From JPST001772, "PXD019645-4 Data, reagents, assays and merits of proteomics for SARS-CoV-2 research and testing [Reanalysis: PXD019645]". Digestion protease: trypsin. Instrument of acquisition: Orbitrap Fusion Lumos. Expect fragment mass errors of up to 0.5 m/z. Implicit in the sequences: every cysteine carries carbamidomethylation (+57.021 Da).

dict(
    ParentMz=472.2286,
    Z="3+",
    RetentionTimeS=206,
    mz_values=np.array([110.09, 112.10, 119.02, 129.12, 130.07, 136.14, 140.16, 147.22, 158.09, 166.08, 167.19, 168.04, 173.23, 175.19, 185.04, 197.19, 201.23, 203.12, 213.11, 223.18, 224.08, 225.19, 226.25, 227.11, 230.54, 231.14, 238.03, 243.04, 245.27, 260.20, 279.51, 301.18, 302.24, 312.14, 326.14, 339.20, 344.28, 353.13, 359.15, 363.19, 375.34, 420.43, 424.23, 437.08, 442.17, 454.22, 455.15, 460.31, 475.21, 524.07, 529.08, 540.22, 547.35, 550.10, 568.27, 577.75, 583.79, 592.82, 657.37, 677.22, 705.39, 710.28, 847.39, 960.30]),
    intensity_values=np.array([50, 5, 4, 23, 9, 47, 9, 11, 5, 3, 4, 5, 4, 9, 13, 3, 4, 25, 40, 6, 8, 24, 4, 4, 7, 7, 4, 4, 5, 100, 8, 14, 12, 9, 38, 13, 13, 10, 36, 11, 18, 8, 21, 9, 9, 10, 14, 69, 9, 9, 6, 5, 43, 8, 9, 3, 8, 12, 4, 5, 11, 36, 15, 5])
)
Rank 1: TEHSLHYSPTSR
Certainty: 99%
Elemental formula: C60H91N19O21
Calculated monoisotopic mass: 1413.6637 Da
Precursor mass error: +0.2 ppm
Intensity explained: 51%
Observed mass: 1413.664 Da
Residues the ladder does not order: T10-S11
Ions assigned: 175.19 -> y1; 363.19 -> y3; 460.31 -> y4; 547.35 -> y5; 710.28 -> y6; 847.39 -> y7; 424.23 -> y7^2+; 960.30 -> y8; 524.07 -> y9^2+; 592.82 -> y10^2+; 657.37 -> y11^2+; 231.14 -> b2; 455.15 -> b4; 568.27 -> b5; 705.39 -> b6; 353.13 -> b6^2+; 158.09 -> y1-NH3; 442.17 -> y4-H2O; 583.79 -> y10-H2O^2+; 213.11 -> b2-H2O; 437.08 -> b4-H2O; 550.10 -> b5-H2O; 203.12 -> a2; 110.09 -> imm(H); 136.14 -> imm(Y)